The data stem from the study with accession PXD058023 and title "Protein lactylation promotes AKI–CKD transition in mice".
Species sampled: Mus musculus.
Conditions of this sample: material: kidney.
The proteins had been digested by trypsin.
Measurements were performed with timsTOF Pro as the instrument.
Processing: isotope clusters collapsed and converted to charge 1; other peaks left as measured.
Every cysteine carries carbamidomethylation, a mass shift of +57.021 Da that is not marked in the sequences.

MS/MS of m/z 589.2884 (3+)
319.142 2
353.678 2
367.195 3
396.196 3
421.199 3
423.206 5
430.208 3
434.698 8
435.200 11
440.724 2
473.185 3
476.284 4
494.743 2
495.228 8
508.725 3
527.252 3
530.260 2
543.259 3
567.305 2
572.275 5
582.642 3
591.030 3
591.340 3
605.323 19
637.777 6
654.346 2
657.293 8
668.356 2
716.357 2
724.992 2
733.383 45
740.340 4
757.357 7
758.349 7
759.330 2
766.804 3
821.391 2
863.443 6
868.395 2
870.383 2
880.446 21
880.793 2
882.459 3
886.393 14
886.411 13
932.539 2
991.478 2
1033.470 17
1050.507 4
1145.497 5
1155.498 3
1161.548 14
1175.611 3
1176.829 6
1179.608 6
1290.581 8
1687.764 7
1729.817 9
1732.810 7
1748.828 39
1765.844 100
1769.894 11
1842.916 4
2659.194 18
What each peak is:
  476.284 y3
  605.323 y4
  733.383 y5
  367.195 y5++
  880.446 y6
  440.724 y6++
  543.259 b4
  657.293 b5
  758.349 b6
  886.411 b7
  1033.470 b8
  1161.548 b9
  1290.581 b10
  716.357 y5-NH3
  863.443 y6-NH3
  991.478 y7-NH3
  740.340 b6-H2O
  868.395 b7-H2O
  434.698 b7-H2O++
  435.200 b7-NH3++
  508.725 b8-NH3++
  572.275 b9-H2O++
  1765.844 p
Candidates, best first:
* LHEYNTQFQEK[+86.0368]SR, 0.90
Modifications: hydroxyisobutyrylation on K11; Chemical formula: C77H116N22O26; Mass error: +0.1 ppm; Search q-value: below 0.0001; Taxon: Mus musculus; Measured neutral mass: 1764.843 Da; Order taken from the database: L1-Y4, K11-R13